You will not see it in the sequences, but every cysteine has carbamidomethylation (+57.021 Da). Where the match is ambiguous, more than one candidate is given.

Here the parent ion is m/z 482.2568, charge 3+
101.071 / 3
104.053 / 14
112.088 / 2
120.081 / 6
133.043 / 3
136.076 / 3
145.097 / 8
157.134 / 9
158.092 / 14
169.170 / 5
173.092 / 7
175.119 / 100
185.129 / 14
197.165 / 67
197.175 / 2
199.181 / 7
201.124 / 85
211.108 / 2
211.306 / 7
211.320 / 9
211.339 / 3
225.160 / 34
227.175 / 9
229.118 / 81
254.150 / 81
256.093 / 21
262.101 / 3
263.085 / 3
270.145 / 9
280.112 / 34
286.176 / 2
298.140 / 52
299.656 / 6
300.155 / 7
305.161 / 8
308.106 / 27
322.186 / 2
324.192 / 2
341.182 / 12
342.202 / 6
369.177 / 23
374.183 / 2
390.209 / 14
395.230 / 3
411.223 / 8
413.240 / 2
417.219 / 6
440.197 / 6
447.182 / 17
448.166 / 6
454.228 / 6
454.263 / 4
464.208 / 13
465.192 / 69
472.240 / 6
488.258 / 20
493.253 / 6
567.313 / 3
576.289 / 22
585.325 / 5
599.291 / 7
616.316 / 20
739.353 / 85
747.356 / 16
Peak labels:
175.119: y1 +R
417.219: y3 +NQ
488.258: y4 +A
616.316: y5 +Q
747.356: y6 +M
374.183: y6(2+)
173.092: b2 +TA
286.176: b3 +I
472.240: b5 +AD
585.325: b6 +L
158.092: y1-NH3
599.291: y5-NH3
454.228: b5-H2O
567.313: b6-H2O
145.097: a2
300.155: internal IAD
342.202: internal DLL
413.240: internal IADL
101.071: imm Q
104.053: imm M
112.088: imm R-NH3
Call: TAIADLLMQANQR, secure, 99%
Mass error: -1.3 ppm
Species: Synechocystis sp.
Order taken from the database: T1-A2, A4-D5, N11-Q12

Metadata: Species: Synechocystis sp. PCC 6803 substr. GT-I. The sample: strain: PCC 6803 substrain GT-I; material: cells; medium: BG-11; setting: turbidostat photobioreactor, artificial day-night light regime, 7% CO2. The enzyme used for digestion was trypsin. Peptides were fragmented with HCD and the spectra were recorded on Q Exactive HF.